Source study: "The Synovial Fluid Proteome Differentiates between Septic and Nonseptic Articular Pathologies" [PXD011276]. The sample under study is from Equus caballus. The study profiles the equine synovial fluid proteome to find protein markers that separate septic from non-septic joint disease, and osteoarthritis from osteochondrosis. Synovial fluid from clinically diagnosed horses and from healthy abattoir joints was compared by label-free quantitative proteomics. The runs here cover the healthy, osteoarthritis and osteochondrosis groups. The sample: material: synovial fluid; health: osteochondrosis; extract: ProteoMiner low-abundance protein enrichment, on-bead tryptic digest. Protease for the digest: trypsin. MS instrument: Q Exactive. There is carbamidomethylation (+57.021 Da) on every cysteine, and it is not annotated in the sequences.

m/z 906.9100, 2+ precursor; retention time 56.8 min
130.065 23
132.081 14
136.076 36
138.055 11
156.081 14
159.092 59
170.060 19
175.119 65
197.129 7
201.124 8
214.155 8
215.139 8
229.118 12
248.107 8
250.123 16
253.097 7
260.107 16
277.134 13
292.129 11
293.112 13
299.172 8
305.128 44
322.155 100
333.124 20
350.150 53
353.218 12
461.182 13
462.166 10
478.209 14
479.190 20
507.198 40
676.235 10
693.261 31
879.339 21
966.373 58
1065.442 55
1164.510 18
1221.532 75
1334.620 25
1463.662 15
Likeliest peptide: WYQ(deam)IGVVSWGEGCDR (confidence 80%); WYQIGVVSWGEGCDR at M+1 (confidence 10%)
Either deamidation, or the instrument picked a heavier isotope.
Protein: Prothrombin (F2, F7BFJ1)
Species: Equus caballus
Assignments under the best match: [(136.076, "imm Y"), (159.092, "imm W"), (175.119, "y1"), (293.112, "int(YQ(deam))"), (322.155, "a2"), (350.150, "b2"), (461.182, "b3-H2O"), (462.166, "b3-NH3"), (479.190, "b3"), (507.198, "y4"), (676.235, "y6-NH3"), (693.261, "y6"), (879.339, "y7"), (966.373, "y8"), (1065.442, "y9"), (1164.510, "y10"), (1221.532, "y11"), (1334.620, "y12"), (1463.662, "y13")]